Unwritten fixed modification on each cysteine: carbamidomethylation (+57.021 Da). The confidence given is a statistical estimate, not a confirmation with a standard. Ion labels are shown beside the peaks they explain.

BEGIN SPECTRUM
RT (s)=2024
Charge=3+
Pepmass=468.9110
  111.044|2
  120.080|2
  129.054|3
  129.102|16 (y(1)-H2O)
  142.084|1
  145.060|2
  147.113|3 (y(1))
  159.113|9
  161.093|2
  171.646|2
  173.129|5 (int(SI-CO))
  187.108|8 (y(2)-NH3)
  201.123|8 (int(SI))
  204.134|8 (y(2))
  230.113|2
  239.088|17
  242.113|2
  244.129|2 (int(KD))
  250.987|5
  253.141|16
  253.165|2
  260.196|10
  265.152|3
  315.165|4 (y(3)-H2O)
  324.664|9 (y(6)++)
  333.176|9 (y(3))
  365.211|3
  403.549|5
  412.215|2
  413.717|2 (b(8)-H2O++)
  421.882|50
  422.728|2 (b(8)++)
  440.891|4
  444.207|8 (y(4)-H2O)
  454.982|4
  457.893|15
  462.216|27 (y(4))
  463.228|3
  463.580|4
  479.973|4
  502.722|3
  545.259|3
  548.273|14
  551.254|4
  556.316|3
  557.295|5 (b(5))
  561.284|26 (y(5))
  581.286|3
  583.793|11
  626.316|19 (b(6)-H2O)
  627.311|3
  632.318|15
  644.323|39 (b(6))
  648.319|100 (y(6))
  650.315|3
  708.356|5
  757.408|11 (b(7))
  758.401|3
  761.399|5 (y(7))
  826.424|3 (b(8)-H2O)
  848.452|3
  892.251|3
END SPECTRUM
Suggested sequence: VKDDVSISVEEGK
Conf.: 99%
Modified residues: none | Formula: C59H101N15O24 | Calculated monoisotopic mass: 1403.7144 Da | Precursor error: -2.3 ppm | Precursor neutral mass: 1403.711 Da | Order not shown by the fragments: V1-V5

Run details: Biological source: Homo sapiens. Fragmented by HCD.